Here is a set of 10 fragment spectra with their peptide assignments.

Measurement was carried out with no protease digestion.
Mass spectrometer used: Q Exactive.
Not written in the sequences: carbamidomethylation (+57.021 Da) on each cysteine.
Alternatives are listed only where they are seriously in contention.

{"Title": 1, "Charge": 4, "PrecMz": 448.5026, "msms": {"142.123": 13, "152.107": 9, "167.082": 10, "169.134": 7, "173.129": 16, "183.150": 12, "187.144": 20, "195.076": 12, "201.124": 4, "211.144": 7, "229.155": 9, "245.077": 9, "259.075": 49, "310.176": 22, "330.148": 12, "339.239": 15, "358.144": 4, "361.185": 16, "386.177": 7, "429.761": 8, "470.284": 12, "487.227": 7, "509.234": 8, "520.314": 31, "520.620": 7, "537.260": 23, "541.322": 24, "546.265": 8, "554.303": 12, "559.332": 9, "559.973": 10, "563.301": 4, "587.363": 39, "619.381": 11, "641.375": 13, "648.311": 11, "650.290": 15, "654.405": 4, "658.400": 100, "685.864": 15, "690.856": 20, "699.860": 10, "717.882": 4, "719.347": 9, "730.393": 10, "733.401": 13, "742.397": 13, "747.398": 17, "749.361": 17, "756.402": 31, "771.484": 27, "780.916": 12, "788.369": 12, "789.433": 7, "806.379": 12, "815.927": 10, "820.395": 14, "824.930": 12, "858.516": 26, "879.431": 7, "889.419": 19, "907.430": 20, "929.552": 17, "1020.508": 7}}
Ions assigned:
ion	m/z
y5	587.363
y6 +A	658.400
y7 +L	771.484
y8 +S	858.516
y8^2	429.761
y9 +A	929.552
y15^3	559.973
b9	1020.508
y2-17	229.155
y6-17	641.375
a2	187.144
internal-NDR	386.177
internal-ARNK	470.284
internal-TNDR	487.227
What it could be:
- LTNDRYVASLAARNKV [0.90]
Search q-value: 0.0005; Order taken from the database: T2-V7, A12-V16

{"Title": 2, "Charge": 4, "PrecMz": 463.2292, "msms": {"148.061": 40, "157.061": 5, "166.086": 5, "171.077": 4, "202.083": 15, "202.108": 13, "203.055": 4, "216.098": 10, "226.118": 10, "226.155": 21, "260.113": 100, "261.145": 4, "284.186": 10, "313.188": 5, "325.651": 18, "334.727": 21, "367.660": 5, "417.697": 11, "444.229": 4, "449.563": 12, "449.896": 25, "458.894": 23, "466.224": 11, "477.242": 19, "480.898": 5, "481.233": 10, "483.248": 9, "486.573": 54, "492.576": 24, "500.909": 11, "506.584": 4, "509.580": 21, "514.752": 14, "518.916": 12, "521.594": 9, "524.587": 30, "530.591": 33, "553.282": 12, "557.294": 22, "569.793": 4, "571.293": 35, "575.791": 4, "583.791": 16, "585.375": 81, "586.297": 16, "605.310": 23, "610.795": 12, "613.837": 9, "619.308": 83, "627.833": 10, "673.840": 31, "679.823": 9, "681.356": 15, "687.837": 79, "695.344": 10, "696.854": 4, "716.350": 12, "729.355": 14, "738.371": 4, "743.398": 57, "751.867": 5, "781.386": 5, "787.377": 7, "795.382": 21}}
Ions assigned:
ion	m/z
y1 +E	148.061
y2 +I	261.145
y9^2	575.791
b2 +SN	202.083
b5 +LRD	586.297
b9^2	583.791
b10^2 +A	619.308
b11^2 +H	687.837
b11^3	458.894
b12^3 +T	492.576
b13^2 +N	795.382
b13^3	530.591
b10-17^2	610.795
b12-18^2	729.355
What it could be:
- SNLRDNYRFAHTNIE [0.99]
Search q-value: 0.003; Order taken from the database: S1-N2, L3-D5, Y7-F9

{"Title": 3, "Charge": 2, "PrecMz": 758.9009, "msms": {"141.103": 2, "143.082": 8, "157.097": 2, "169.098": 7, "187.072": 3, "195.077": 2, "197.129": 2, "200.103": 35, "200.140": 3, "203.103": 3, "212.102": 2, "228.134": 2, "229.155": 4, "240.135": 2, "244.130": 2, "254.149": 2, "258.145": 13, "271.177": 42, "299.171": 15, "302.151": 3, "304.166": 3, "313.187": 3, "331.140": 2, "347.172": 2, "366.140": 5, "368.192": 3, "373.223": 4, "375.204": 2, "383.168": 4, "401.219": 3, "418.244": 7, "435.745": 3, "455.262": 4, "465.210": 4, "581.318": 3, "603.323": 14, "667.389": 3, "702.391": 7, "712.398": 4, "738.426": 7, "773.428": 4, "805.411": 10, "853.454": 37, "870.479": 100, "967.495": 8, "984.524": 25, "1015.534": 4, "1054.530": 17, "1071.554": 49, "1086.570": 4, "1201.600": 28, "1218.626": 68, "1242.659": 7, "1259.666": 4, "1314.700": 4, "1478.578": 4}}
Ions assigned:
ion	m/z
y6	603.323
y7 +V	702.391
y8 +A	773.428
y9 +P	870.479
y9^2	435.745
y10 +N	984.524
y11 +S	1071.554
y12 +F	1218.626
b2 +AA	143.082
b3 +G	200.103
b4 +V	299.171
b13	1242.659
y2-17	187.072
y9-17	853.454
y10-17	967.495
y11-17	1054.530
y12-17	1201.600
a4	271.177
internal-PA-28	141.103
internal-GV	157.097
internal-PA	169.098
internal-NP	212.102
internal-AGV	228.134
internal-TAA	244.130
internal-GVF	304.166
internal-AGVF	375.204
What it could be:
- AAGVFSNPAVRTAAAN [0.99]
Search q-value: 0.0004; Order taken from the database: R11-A13, A14-N16

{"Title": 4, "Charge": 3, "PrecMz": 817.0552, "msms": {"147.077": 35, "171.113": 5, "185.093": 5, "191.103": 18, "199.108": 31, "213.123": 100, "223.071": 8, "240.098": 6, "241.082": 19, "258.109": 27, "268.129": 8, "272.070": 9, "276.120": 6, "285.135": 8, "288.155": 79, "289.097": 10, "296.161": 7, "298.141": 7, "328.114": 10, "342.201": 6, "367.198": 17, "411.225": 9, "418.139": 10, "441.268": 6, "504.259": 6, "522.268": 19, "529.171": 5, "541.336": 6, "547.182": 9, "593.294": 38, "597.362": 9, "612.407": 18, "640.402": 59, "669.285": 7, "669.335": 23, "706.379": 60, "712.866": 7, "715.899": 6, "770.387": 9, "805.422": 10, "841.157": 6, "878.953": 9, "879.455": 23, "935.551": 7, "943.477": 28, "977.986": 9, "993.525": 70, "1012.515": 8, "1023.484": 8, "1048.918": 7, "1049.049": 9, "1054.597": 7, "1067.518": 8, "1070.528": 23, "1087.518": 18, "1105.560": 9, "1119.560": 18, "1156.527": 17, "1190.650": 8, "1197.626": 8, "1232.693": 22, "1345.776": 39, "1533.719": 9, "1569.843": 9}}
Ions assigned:
ion	m/z
y1 +Q	147.077
y2 +E	276.120
b2 +SP	185.093
b5 +TVH	522.268
b6 +F	669.335
b7 +T	770.387
b10 +PAE	1067.518
b15^2	805.422
b16^2 +F	878.953
b17^2 +E	943.477
b18^2 +C	1023.484
b19^2 +Q	1087.518
y2-18	258.109
y4-17	547.182
b3-18	268.129
b4-18	367.198
b5-18	504.259
internal-PAE	298.141
internal-PAEI	411.225
internal-ECQ	418.139
What it could be:
- SPTVHFTPAEISRSVFECQEQ [0.99]
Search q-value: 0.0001; Order taken from the database: S1-P2, T3-H5, P8-E10, I11-V15

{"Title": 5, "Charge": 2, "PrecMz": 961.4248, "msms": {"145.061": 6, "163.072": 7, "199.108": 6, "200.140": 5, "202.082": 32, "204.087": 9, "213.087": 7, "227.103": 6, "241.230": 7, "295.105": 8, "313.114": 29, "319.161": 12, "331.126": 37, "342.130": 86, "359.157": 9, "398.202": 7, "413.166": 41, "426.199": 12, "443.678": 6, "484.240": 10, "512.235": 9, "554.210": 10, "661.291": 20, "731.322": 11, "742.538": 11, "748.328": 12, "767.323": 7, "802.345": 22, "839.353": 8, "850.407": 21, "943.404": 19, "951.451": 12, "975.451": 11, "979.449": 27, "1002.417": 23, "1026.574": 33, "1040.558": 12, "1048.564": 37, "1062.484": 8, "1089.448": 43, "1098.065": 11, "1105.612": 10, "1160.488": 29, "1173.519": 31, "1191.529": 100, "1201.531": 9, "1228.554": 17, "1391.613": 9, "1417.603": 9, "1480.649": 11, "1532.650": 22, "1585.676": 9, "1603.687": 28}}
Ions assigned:
ion	m/z
y2 +GS	163.072
y4 +VG	319.161
y8	731.322
y10 +PD	943.404
y12 +RE	1228.554
y13 +Y	1391.613
b3 +ESN	331.126
b7	850.407
b8 +E	979.449
b10 +PD	1191.529
b13 +PED	1532.650
b14 +A	1603.687
b14^2	802.345
y2-18	145.061
y3-18	202.082
b3-18	313.114
b4-18	426.199
b10-18	1173.519
b14-18	1585.676
a8	951.451
internal-EP-28	199.108
internal-PD	213.087
internal-EP	227.103
internal-EPD	342.130
internal-PEDA	413.166
internal-PEDAV	512.235
internal-PDPED	554.210
What it could be:
- ESNLSYREPDPEDAVGGS [0.99]
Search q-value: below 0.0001; Order taken from the database: E1-N3, L4-S5, P9-D10, P11-D13, V15-G16, G17-S18

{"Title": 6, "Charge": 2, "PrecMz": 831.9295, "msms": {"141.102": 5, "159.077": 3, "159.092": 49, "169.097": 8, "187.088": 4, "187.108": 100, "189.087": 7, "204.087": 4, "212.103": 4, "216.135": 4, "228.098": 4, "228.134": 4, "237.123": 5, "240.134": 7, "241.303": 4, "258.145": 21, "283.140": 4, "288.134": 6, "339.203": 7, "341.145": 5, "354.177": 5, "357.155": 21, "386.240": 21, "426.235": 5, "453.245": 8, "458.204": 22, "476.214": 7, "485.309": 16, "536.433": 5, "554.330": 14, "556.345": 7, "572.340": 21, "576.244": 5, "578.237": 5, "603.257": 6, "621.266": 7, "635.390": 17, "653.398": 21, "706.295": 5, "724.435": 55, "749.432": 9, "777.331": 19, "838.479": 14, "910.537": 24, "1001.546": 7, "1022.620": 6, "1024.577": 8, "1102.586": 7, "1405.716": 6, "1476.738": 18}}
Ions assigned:
ion	m/z
y2 +PA	187.108
y3 +A	258.145
y5 +KV	485.309
y6 +S	572.340
y10	910.537
y11 +N	1024.577
b2 +TS	189.087
b4 +WT	476.214
b13	1405.716
b14 +A	1476.738
y2-18	169.097
y3-18	240.134
y4-18	339.203
y6-18	554.330
y7-18	653.398
y8-18	724.435
b3-18	357.155
b4-18	458.204
b5-18	621.266
internal-NP	212.103
internal-SK	216.135
internal-NPA	283.140
internal-WT	288.134
internal-NPAA	354.177
internal-AVSK	386.240
internal-PAAVS	426.235
Imm-W	159.092
What it could be:
- TSWTYNPAAVSKVAPA [0.99]
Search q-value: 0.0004; Order taken from the database: T1-S2, W3-T4, P7-V10, K12-V13, P15-A16

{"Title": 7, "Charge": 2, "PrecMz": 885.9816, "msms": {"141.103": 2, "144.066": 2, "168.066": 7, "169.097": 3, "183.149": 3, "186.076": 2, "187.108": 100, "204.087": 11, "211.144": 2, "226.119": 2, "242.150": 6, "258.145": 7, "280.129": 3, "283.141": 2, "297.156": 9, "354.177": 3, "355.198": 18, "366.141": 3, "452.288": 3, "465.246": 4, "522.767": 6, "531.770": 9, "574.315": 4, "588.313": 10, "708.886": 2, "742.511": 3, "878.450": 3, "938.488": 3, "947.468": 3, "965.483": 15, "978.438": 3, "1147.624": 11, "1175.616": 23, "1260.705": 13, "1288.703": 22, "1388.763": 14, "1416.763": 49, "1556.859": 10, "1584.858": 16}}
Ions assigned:
ion	m/z
y2 +PA	187.108
y3 +A	258.145
y4 +P	355.198
b4	283.141
b5 +A	354.177
b10	878.450
b11 +S	965.483
b12^2 +P	531.770
b13 +I	1175.616
b13^2	588.313
b14 +I	1288.703
b15 +Q	1416.763
b15^2	708.886
b17 +PA	1584.858
y2-18	169.097
b11-18	947.468
b12-18^2	522.767
a13	1147.624
a14	1260.705
a15	1388.763
a17	1556.859
internal-PI-28	183.149
internal-PI	211.144
internal-QP	226.119
internal-IQ	242.150
internal-QPA	297.156
internal-PIIQ	452.288
What it could be:
- GPGAAPRAEASPIIQPAPA [0.99]
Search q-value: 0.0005; Order taken from the database: G1-A4, P6-A10, P18-A19

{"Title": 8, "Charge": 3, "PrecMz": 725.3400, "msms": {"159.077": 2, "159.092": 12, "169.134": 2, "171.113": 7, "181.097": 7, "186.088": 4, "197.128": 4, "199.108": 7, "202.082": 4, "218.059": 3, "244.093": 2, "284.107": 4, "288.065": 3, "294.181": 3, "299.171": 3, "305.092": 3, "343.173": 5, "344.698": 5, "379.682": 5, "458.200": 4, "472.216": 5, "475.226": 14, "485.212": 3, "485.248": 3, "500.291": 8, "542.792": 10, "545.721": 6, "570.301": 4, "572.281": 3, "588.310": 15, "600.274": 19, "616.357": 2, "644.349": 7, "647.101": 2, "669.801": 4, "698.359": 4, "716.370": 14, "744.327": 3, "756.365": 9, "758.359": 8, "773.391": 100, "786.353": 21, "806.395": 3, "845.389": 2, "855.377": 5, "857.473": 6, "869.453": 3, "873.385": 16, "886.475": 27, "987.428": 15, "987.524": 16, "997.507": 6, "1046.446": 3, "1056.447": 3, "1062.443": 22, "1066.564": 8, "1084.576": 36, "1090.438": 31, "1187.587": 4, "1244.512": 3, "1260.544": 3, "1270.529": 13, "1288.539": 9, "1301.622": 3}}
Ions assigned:
ion	m/z
y6	716.370
y10	1187.587
y11 +N	1301.622
b3 +DAR	343.173
b4 +E	472.216
b5 +Q	600.274
b6 +W	786.353
b7 +S	873.385
b8 +N	987.428
b10 +CP	1244.512
y2-18	244.093
y6-18	698.359
b7-18	855.377
b8-18^2	485.212
a2	159.077
a5	572.281
a6	758.359
a7	845.389
internal-IGQ	299.171
internal-AREQ	485.248
Imm-W	159.092
What it could be:
- DAREQWSNCPTIGQIRDQ [0.85]
- anything else [0.15]
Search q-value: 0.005; Order taken from the database: D1-R3, C9-P10, T11-I12, G13-Q18

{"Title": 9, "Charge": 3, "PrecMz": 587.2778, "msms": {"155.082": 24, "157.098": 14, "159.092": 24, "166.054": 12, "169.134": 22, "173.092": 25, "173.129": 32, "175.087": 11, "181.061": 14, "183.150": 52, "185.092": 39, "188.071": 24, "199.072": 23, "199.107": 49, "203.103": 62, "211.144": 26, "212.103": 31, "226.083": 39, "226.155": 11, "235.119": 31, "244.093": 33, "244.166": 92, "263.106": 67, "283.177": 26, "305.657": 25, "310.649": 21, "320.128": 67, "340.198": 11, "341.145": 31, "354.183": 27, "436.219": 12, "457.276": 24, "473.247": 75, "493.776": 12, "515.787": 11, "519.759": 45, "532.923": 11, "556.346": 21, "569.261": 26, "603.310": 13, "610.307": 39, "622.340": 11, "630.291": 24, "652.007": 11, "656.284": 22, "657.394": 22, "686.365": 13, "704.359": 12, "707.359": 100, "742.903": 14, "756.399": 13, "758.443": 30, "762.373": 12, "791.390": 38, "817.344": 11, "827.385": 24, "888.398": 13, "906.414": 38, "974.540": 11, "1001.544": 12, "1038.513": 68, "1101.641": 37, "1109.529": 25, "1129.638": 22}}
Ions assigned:
ion	m/z
y5	473.247
y6 +H	610.307
y6^2	305.657
y7 +P	707.359
y7^2	354.183
y10 +PSF	1038.513
y10^2	519.759
y15^3	532.923
internal-PEN	341.145
What it could be:
- YPENFAPSFPHGSPGR [0.90]
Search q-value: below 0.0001; Order taken from the database: P2-A6, P7-F9, G12-R16

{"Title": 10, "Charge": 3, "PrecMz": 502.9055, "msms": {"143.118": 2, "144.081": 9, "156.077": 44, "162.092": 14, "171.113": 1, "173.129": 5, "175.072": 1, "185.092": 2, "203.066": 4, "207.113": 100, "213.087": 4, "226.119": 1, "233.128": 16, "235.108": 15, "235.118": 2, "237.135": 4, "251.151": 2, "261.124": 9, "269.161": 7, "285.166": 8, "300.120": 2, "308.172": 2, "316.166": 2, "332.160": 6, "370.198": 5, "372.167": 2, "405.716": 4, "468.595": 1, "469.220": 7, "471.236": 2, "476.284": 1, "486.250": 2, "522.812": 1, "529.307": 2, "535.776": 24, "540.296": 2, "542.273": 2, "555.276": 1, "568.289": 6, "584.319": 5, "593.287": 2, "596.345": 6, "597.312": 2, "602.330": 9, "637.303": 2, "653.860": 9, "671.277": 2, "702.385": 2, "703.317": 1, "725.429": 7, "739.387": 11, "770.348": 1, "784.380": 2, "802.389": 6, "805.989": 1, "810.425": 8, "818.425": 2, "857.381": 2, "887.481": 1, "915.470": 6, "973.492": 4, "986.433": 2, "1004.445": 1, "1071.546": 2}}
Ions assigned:
ion	m/z
y1 +H	156.077
y2 +L	269.161
y5 +VSF	602.330
y6 +H	739.387
y6^2	370.198
y7 +A	810.425
y7^2	405.716
y8 +Y	973.492
y9^2 +P	535.776
y10^2 +D	593.287
b2 +SF	235.108
b9	1004.445
y2-18	251.151
y5-18	584.319
b9-18	986.433
a2	207.113
internal-SD-28	175.072
internal-DP-28	185.092
internal-SD	203.066
internal-DP	213.087
internal-PY-28	233.128
internal-HV	237.135
internal-PY	261.124
internal-SDP	300.120
internal-AHV	308.172
internal-PYA	332.160
internal-YAH	372.167
internal-PYAH	469.220
internal-YAHV	471.236
internal-PYAHV	568.289
What it could be:
- SFSDPYAHVSFLH [0.99]
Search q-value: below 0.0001; Order taken from the database: S1-F2, S10-F11